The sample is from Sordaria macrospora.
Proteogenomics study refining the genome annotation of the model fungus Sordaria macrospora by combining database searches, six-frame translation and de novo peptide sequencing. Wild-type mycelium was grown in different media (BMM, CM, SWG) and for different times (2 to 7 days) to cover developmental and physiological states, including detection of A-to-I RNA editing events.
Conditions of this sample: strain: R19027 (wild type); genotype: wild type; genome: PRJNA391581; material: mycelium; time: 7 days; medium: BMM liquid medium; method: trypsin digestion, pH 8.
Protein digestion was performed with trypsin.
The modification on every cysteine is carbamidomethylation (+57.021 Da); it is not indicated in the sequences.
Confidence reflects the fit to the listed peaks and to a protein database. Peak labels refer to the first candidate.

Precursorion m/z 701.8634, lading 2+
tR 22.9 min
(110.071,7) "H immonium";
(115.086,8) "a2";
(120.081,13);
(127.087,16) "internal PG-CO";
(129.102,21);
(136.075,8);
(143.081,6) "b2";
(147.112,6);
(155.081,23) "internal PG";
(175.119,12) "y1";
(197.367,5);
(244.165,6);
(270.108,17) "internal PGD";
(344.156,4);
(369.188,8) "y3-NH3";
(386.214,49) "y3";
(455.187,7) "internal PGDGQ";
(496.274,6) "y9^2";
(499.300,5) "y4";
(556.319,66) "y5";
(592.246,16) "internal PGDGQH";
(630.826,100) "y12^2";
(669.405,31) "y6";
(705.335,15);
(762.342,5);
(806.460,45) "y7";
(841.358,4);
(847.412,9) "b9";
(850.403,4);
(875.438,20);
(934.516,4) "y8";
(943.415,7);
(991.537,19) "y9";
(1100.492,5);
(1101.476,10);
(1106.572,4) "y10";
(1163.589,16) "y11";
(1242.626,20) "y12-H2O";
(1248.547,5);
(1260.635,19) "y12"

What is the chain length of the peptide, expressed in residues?
The peptide has 14 residues.

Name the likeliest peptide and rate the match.
  AAPGDGQHLGLPNR [99%]

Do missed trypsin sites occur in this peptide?
No.